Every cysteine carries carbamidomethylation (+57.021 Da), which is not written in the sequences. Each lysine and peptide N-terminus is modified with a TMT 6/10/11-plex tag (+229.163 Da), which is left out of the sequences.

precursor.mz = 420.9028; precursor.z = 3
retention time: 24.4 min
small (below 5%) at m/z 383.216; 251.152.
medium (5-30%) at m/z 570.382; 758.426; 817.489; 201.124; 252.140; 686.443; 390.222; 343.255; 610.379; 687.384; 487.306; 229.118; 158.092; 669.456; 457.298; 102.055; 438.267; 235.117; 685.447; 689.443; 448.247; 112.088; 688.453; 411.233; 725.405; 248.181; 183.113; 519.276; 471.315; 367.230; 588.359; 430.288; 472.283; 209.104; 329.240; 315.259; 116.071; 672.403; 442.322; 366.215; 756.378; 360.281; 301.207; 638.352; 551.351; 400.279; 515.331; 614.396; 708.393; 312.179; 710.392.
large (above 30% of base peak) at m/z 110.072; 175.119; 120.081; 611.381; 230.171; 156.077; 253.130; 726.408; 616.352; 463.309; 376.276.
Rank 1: LSGEAAHLPH
Probability correct: 0.99
PTMs: only the fixed ones; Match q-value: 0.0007; Protein match: Nuclear receptor co-repressor 2 (Ncor2, A0A0G2JU91); Residues: 2126-2135; Protein's organism: Rattus norvegicus; Neutral mass: 1259.687 Da; Residues the ladder does not order: none
Assignments:
| m/z | ion |
|---|---|
| 102.055 | Imm-E |
| 110.072 | Imm-H |
| 156.077 | y1 |
| 230.171 | cleaved tag |
| 235.117 | y2-H2O |
| 252.140 | y4++ |
| 253.130 | y2 |
| 315.259 | a1 |
| 343.255 | b1 |
| 366.215 | y3 |
| 430.288 | b2 |
| 448.247 | b7++ |
| 487.306 | b3 |
| 588.359 | a4 |
| 616.352 | b4 |
| 687.384 | b5 |
| 756.378 | y7-H2O |
| 758.426 | b6 |

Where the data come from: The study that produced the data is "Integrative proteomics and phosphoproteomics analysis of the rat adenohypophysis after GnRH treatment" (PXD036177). The sample analysed here came from Rattus norvegicus. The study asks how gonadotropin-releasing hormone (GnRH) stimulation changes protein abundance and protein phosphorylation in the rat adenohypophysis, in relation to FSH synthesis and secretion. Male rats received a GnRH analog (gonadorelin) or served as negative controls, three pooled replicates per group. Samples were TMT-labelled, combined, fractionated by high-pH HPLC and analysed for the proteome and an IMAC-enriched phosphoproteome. Sample details: material: adenohypophysis; multiplexed conditions: negative control and GnRH (gonadorelin) treated. For digestion, trypsin was used. Measured on Q Exactive HF (HCD).